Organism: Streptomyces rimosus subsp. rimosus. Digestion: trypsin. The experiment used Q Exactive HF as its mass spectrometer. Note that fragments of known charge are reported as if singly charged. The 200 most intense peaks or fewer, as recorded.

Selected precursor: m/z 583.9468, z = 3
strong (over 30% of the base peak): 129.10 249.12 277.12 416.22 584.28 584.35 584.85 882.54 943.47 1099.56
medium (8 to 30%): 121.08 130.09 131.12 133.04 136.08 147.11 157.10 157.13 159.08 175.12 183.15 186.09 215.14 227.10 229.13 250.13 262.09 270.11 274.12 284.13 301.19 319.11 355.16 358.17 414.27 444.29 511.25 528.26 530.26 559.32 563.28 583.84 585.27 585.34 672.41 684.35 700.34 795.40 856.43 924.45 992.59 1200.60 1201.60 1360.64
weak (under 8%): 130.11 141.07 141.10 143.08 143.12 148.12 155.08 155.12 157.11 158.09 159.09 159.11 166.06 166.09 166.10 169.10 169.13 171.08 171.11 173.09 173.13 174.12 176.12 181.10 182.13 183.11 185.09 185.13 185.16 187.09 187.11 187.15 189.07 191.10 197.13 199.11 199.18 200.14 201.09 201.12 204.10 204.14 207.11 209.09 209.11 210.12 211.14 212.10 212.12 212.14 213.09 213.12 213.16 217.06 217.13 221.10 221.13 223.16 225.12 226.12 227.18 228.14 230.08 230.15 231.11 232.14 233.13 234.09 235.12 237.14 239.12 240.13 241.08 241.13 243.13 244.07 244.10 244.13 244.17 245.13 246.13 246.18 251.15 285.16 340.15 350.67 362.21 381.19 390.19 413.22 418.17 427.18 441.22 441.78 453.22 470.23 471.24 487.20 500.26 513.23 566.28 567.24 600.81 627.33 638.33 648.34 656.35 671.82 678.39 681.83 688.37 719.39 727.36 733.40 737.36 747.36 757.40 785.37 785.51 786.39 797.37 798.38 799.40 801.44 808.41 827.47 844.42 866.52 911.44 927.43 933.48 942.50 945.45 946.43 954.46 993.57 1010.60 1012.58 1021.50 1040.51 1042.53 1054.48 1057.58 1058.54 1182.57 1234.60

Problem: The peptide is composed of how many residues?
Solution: Peptide length = 16 residues.

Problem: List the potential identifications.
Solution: FELC[Carbamidomethyl]TGVSGVHFPGDK
Match confidence: very high, 99%

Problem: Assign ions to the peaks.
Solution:
mz,ion
147.11,y1
416.22,y4
563.28,y5
700.34,y6
350.67,y6++
856.43,y8
943.47,y9
1042.53,y10
1099.56,y11
1200.60,y12
600.81,y12++
1360.64,y13
737.36,y14++
277.12,b2
129.10,y1-H2O
130.09,y1-NH3
244.13,y2-H2O
671.82,y13-H2O++
249.12,a2
362.21,a3
270.11,internal-PGD
319.11,internal-C[Carbamidomethyl]TG
381.19,internal-SGVH
133.04,immonium C(cam)
130.11,y1-H2O iso1
148.12,y1 iso1
250.13,a2 iso1

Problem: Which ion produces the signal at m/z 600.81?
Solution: At m/z 600.81: y12++, corresponding to the last 12 residues (TGVSGVHFPGDK), charge 2+.

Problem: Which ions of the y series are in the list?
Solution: y1, y4, y5, y6, y8, y9, y10, y11, y12, y13 and y14.